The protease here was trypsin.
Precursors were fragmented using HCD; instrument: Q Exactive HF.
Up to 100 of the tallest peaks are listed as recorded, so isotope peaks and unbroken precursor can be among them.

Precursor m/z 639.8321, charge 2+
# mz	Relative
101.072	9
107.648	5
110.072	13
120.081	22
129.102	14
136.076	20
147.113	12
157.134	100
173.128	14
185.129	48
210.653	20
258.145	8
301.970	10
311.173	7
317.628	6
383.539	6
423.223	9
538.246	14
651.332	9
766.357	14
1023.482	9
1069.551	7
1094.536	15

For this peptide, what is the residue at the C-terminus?
Lysine [K].

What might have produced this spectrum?
ALAGTVDIDFEK
Confidence: 99%
Next best: none in contention

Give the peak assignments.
{"120.081": "imm F", "129.102": "y1-H2O", "147.113": "y1", "157.134": "a2", "185.129": "b2", "258.145": "y2-H2O", "423.223": "y3", "538.246": "y4", "651.332": "y5", "766.357": "y6", "1023.482": "y9", "1094.536": "y10"}

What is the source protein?
Aconitate hydratase (LOC123403956, A0A8I6Z530, Hordeum vulgare), residues 649 to 660 (other genes whose proteins hold it: 1).

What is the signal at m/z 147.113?
m/z 147.113: y1, the last residue (K), charge 1+.

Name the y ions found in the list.
y1, y3, y4, y5, y6, y9 and y10.